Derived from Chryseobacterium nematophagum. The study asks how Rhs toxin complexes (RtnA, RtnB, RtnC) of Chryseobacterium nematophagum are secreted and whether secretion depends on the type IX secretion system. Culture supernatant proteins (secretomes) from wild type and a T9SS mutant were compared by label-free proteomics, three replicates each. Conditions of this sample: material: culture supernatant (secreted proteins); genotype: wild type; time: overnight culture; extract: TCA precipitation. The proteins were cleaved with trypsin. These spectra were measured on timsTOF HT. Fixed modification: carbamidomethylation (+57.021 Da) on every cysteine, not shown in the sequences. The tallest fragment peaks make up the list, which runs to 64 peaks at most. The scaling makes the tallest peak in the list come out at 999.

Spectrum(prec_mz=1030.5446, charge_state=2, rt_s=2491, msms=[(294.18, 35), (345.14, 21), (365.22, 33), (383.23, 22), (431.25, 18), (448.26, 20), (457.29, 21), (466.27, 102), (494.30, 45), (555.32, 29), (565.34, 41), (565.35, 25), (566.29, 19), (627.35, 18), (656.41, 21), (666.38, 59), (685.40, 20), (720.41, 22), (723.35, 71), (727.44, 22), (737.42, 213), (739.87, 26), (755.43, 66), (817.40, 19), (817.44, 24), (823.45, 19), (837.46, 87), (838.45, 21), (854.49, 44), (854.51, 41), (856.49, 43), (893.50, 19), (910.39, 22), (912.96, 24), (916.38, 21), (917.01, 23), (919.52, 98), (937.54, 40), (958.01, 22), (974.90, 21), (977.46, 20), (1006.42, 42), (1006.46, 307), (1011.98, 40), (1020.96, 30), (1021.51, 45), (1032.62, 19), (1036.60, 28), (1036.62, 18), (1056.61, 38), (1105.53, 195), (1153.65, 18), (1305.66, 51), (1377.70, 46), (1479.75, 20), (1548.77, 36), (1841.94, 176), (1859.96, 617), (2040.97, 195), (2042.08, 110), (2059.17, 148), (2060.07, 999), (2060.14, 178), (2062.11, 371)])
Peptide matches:
  TVPLTATATVVPGQ[Deamidated]Q[Deamidated]YHFK | 95%
Mods: deamidation on Q14 and deamidation on Q15 | Precursor error: +5.8 ppm | Matched intensity: 59% | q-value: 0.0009 | Neutral mass: 2059.075 Da
Fragment ions:
2060.07 prec
1859.96 y17
1006.46 y8
737.42 b8-H2O
1105.53 y9
1841.94 y17-H2O
723.35 y5
755.43 b8
666.38 b7-H2O
1305.66 y11
494.30 b5-H2O
856.49 b9
565.34 b6-H2O
937.54 b10-H2O
1548.77 y14
294.18 y2
555.32 int. PLTATA
1036.60 b11-H2O
383.23 int. PLTA
727.44 a8
431.25 y3